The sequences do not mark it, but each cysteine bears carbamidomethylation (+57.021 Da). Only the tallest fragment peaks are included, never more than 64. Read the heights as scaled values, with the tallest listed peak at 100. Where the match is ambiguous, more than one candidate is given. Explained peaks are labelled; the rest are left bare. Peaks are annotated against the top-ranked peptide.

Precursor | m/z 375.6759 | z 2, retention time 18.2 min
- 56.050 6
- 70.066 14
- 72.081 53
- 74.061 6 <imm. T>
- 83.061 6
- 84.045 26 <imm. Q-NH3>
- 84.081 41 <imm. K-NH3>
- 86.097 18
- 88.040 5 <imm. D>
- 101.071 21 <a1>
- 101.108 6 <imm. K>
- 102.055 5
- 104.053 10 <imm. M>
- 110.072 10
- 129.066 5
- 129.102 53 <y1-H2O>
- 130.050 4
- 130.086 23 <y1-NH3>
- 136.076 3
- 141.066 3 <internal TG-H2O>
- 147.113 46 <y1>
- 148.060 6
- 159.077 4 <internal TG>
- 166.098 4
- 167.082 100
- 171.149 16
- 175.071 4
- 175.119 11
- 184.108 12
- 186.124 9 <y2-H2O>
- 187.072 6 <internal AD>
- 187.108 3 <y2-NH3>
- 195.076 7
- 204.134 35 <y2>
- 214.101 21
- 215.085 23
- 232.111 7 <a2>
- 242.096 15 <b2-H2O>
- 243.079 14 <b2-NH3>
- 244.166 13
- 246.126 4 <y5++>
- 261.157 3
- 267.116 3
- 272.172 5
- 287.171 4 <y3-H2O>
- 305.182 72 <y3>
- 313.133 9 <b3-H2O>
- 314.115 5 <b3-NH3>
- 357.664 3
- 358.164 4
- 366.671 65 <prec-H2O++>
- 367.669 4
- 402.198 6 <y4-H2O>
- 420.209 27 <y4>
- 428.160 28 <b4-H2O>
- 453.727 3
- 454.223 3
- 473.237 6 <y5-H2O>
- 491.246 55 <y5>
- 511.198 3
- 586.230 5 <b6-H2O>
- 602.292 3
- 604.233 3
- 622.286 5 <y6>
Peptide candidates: {"QMADTGK": 0.99}
Monoisotopic mass: 749.3378 Da
Mass error: -0.7 ppm
Matched intensity: 62%
Cleavages seen: 6 of 6
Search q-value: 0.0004
Species: Mus musculus

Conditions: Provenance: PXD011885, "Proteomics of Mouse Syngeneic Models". This one is from Mus musculus. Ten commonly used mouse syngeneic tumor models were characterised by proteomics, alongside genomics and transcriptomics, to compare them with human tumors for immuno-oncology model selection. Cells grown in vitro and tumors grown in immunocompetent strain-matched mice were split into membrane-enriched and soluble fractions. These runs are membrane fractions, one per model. Experimental condition: strain: MC38; tumor type: colorectal cancer; extract: membrane-enriched fraction. Protein digestion was performed with trypsin. Acquisition details: instrument Q Exactive, fragmentation HCD.